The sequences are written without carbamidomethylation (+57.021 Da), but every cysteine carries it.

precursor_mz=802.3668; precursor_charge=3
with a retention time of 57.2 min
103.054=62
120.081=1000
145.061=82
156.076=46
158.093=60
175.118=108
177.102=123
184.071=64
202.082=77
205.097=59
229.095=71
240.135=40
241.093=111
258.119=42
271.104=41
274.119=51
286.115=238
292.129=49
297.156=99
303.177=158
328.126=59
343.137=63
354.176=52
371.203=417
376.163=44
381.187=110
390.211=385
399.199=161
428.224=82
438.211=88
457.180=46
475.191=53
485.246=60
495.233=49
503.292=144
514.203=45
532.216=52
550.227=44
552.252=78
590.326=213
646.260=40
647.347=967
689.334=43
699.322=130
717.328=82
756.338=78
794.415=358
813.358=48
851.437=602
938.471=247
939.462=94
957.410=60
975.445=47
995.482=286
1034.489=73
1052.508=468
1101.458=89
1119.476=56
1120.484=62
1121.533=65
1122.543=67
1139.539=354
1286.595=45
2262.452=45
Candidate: GGGGGIGGGFGGGSSGFSGGSGFGSISGAR
Chance of being right: 99%
Modified residues: none
Share of listed intensity explained: 87%
Backbone bonds with an ion: 18 of 29
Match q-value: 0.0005
Precursor neutral mass: 2404.079 Da
Stretches of unproven order: G7-F10, G11-S14, S15-G16, G28-A29
Peak identities: immonium F 120.081, internal-GS 145.061, y1-NH3 158.093, y1 175.118, internal-GF-CO 177.102, internal-GGS-H2O 184.071, internal-GGS 202.082, internal-GF 205.097, b4 229.095, a5 258.119, internal-SGF-H2O 274.119, b5 286.115, internal-SGF 292.129, y3 303.177, a6 371.203, b6-H2O 381.187, y4 390.211, b6 399.199, b7-H2O 438.211, b8-H2O 495.233, y5 503.292, b9-H2O 552.252, y6 590.326, y7 647.347, a10 689.334, b10-H2O 699.322, b10 717.328, b11-H2O 756.338, y8 794.415, b12-H2O 813.358, y9 851.437, y10 938.471, b14-H2O 957.410, b14 975.445, y11 995.482, y12-H2O 1034.489, y12 1052.508, b16-H2O 1101.458, b16 1119.476, b16 iso1 1120.484, y13-H2O 1121.533, y13-H2O iso1 1122.543, y13 1139.539, y14 1286.595

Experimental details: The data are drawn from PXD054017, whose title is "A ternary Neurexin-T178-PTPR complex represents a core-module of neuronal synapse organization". Species listed for the study: Mus musculus and Rattus norvegicus. Conditions of this sample: genotype: T178B knockdown (shRNA); treatment: affinity purification with anti-PTPRS; method: Q Exactive HF-X, HCD top25. Proteins were subjected to digestion with trypsin.